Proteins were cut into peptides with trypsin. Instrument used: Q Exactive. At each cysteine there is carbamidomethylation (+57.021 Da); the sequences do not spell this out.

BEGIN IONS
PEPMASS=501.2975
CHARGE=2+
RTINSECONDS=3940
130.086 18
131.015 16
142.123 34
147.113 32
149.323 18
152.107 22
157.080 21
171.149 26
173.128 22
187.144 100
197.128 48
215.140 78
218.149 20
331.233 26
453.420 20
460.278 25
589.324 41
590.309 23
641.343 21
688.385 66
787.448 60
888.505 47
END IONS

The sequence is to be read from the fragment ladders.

With m/z 501.2975 and charge 2+, the precursor has a neutral mass of 1000.580 Da.

Reading the y ions from the C-terminus, with water plus a proton (19.018) as the start:
y1 147.113: +128.095 = K
y2 218.149: +71.036 = A
y3 331.233: +113.084 = L/I
y4 460.278: +129.045 = E
y5 589.324: +129.046 = E
y6 688.385: +99.061 = V
y7 787.448: +99.063 = V
y8 888.505: +101.057 = T
Gap from the last y ion to MH+: 113.08 = L/I

Result: LTVVEELAK, 1000.580 Da (calculated). The mass differences alone cannot distinguish L from I.

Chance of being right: 99%
Fragment matches: 147.113 y1 +K | 218.149 y2 +A | 331.233 y3 +L | 460.278 y4 +E | 589.324 y5 +E | 688.385 y6 +V | 787.448 y7 +V | 888.505 y8 +T | 215.140 b2 +LT | 130.086 y1-17 | 197.128 b2-18 | 187.144 a2